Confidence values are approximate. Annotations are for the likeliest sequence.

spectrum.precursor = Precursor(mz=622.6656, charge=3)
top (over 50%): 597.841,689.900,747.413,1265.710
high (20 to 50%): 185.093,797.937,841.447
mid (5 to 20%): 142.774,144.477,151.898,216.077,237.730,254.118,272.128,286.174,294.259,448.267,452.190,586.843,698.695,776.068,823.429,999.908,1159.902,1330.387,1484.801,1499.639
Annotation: 185.093 = b2, 254.118 = b3-H2O, 272.128 = b3, 448.267 = y5^2, 597.841 = y8^2, 689.900 = y10^2, 747.413 = y11^2, 797.937 = y12^2, 841.447 = y13^2, 1265.710 = y9
Proposed peptides:
1. (ac)-AASTDIAGLEESFRK(tmt) (0.99)
PTMs: acetylation on the N-terminus and a TMT 6/10/11-plex tag on K15
Bonds covered: 7 of 14
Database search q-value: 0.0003
Protein match: Tubulin polymerization-promoting protein family member 3 (Tppp3, Q9CRB6)
Protein positions: 2-16
Species: Mus musculus
Measured neutral mass: 1864.975 Da
Order not shown by the fragments: A1-A2, G8-E10, E11-K15

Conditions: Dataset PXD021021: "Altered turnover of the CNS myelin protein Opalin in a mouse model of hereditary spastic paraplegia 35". Source organism: Mus musculus. The sample was digested using trypsin. Mass spectrometer used: LTQ Orbitrap Velos. Fragment peaks have been charge-reduced to 1+ wherever their charge could be determined.